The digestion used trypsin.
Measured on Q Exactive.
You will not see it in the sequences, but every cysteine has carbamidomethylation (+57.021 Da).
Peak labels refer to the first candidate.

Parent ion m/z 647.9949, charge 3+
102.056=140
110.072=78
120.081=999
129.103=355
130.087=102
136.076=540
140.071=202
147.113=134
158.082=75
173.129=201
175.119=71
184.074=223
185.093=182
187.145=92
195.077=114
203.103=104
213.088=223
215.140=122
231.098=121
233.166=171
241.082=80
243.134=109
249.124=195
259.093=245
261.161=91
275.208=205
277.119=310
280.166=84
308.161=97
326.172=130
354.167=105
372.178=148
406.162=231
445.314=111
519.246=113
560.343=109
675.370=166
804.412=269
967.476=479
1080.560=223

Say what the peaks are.
147.113: y1 +K, 275.208: y2 +K, 445.314: y4 +AV, 560.343: y5 +D, 675.370: y6 +D, 804.412: y7 +E, 967.476: y8 +Y, 1080.560: y9 +L, 231.098: b2 +ET, 129.103: y1-H2O, 130.087: y1-NH3, 213.088: b2-H2O, 326.172: b3-H2O, 102.056: a1, 203.103: a2, 187.145: int. TL-CO, 215.140: int. TL, 233.166: int. LF-CO, 241.082: int. EE-H2O, 243.134: int. EL, 249.124: int. FE-CO, 259.093: int. EE, 261.161: int. LF, 277.119: int. FE, 354.167: int. EEL-H2O, 372.178: int. EEL, 406.162: int. FEE, 519.246: int. LFEE, 120.081: immonium F, 136.076: immonium Y

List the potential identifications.
ETLFEELLYEDDAVKK - confident

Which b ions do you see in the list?
b2.